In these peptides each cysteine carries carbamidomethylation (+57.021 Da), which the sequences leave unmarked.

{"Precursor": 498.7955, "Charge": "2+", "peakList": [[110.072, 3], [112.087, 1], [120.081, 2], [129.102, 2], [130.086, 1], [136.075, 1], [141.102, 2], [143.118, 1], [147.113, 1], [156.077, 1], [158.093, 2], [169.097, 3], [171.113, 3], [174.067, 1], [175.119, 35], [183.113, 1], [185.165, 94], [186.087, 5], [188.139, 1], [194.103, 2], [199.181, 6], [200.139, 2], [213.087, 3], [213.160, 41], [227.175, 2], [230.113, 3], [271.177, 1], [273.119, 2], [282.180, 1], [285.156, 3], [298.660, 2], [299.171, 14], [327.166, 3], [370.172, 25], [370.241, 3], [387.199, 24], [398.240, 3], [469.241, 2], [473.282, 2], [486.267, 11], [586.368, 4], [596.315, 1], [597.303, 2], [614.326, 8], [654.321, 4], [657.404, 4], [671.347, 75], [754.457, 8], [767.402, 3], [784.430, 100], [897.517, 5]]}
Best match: VIIGQVPDR, firm, 99%
Mass error: +0.1 ppm; Share of listed intensity explained: 90%; Bond coverage: 7 of 8; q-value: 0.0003; Neutral mass: 995.576 Da
Assigned peaks:
784.430: y7
185.165: a2
671.347: y6
213.160: b2
175.119: y1
370.172: y3-NH3
387.199: y3
299.171: int(IGQ)
486.267: y4
614.326: y5
199.181: int(II-CO)
897.517: y8
186.087: int(GQ)
654.321: y6-NH3
171.113: int(IG)
767.402: y7-NH3
398.240: int(IGQV)
285.156: int(GQV)
213.087: int(PD)
273.119: y2-NH3
298.660: y5-H2O++
597.303: y5-NH3
469.241: y4-NH3
227.175: int(II)
158.093: y1-NH3
112.087: imm R-NH3
143.118: int(IG-CO)
596.315: y5-H2O

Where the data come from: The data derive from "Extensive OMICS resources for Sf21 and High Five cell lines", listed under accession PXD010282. Species listed for the study: Spodoptera frugiperda and Trichoplusia ni. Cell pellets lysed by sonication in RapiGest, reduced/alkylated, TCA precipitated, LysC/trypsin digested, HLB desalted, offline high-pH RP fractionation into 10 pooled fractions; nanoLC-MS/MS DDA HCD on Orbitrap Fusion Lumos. The sample: strain: Sf21; material: cells; extract: tryptic peptides, high pH reversed-phase prefractionated; method: MaxQuant Andromeda peak list, HCD FTMS. Digestion of the proteins employed trypsin. Peaks come from MaxQuant's processed lists, in which most multiply charged fragments are given as 1+.